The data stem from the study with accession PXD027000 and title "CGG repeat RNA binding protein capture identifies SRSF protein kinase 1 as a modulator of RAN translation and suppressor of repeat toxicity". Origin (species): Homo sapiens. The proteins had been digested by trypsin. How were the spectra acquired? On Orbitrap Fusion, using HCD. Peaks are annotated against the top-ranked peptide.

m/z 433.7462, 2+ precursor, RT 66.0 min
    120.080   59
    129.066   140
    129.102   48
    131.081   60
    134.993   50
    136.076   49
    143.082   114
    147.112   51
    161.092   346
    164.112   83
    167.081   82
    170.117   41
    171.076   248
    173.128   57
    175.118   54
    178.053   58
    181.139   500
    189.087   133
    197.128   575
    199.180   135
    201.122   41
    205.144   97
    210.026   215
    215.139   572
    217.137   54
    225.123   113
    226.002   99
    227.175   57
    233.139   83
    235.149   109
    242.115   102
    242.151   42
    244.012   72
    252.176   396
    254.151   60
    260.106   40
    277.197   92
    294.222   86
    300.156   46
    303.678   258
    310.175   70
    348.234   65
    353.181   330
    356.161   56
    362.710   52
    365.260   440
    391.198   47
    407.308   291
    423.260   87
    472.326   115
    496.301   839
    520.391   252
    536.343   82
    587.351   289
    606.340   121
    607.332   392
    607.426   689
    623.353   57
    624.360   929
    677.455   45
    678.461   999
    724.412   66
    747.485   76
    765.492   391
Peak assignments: 181.139 y1, 252.176 y2, 365.260 y3, 496.301 y4, 624.360 y5, 164.112 y1-NH3, 235.149 y2-NH3, 348.234 y3-NH3, 607.332 y5-NH3, 225.123 b2-H2O, 353.181 b3-H2O, 215.139 a2
ID: EIQMLAR[Label:13C(6)]
Est. probability: 99%
Elemental formula: C30[13C]6H65N11O11S
Calculated monoisotopic mass: 865.4787 Da
Matched intensity: 39%
Cleavages seen: 5 of 6
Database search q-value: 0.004
Neutral mass: 865.478 Da
Stretches of unproven order: E1-I2